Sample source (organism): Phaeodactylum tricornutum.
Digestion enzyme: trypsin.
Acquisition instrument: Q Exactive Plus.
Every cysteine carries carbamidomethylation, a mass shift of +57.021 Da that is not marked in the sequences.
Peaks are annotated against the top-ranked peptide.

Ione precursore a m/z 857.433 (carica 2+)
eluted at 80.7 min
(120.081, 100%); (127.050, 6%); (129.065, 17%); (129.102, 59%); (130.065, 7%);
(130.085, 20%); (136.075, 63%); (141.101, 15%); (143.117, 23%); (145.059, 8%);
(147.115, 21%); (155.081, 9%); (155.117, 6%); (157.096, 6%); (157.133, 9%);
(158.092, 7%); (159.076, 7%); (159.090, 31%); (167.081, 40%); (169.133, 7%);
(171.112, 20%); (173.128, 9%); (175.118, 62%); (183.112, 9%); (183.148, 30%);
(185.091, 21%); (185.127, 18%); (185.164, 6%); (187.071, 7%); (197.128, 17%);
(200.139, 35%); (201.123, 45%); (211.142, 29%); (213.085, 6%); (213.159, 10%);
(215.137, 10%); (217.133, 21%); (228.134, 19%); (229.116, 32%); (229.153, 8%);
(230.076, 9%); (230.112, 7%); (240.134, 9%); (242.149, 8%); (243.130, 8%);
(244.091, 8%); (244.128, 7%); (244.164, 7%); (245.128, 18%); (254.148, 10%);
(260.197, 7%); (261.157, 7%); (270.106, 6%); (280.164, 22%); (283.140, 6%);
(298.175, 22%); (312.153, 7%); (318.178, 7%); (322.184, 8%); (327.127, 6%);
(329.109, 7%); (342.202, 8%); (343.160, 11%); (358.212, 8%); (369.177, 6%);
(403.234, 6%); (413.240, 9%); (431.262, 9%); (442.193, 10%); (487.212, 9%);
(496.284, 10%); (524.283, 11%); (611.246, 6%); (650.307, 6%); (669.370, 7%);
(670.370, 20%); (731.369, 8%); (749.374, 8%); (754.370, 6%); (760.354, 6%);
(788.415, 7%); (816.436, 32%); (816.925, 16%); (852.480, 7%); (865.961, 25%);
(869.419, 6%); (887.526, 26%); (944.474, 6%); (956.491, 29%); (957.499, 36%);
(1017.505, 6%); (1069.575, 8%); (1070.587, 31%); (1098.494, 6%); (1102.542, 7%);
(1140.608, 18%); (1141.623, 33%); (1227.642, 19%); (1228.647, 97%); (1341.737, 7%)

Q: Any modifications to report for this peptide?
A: None.

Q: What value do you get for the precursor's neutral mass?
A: Evaluating 2 × (m/z − 1.00728) gives 1712.851 Da.

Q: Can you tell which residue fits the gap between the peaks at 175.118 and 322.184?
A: Gap 147.066: phenylalanine (F), residue mass 147.068.

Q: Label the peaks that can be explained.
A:
175.118 y1 +R
322.184 y2 +F
669.370 y5 +AYI
956.491 y7 +TW
1069.575 y8 +I
1140.608 y9 +A
1227.642 y10 +S
145.059 b2 +GS
487.212 b5 +DNL
158.092 y1-NH3
127.050 b2-H2O
343.160 int DNL
120.081 imm F
136.075 imm Y
159.090 imm W

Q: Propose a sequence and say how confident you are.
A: GSDNLSAITWAYIFR (prob. 99%)